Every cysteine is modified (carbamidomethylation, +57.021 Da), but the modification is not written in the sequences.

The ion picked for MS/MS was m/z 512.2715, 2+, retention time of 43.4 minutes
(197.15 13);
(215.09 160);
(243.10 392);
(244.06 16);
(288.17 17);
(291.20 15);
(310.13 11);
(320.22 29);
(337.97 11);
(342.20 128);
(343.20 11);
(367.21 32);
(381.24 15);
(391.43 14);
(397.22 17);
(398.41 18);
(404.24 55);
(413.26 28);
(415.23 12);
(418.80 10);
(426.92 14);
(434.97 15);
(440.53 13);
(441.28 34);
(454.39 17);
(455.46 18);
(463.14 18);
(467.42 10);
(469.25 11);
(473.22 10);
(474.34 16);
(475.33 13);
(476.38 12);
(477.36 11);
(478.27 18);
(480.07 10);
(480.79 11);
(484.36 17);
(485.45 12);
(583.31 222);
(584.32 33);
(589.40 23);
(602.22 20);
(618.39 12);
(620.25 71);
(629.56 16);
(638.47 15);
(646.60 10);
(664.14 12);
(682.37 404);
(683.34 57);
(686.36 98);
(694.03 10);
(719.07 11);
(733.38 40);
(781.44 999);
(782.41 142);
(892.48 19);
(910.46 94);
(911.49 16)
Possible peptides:
1. IEVVSEGYK (prob. 50%)
2. LEVVSEGYK (prob. 50%)
Observed mass: 1022.528 Da
Labelled peaks for the first candidate:
  215.09 a2
  243.10 b2
  342.20 b3
  367.21 y3
  413.26 a4
  441.28 b4
  583.31 y5
  584.32 y5 M+1
  682.37 y6
  683.34 y6 M+1
  686.36 a7
  781.44 y7
  782.41 y7 M+1
  910.46 y8
  911.49 y8 M+1

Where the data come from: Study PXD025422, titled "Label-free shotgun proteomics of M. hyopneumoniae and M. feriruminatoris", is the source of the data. Organisms in this study: Mesomycoplasma hyopneumoniae 232 and Mycoplasma feriruminatoris. Recorded for this sample: strain: 232; material: cells; medium: Hayflick medium without glucose with 0.5% sodium pyruvate; time: 48 h growth. The protein sample was treated with trypsin for digestion. How were the spectra acquired? On LTQ Orbitrap Velos, using CID. Low-resolution MS/MS; allow 0.5 m/z on fragment masses.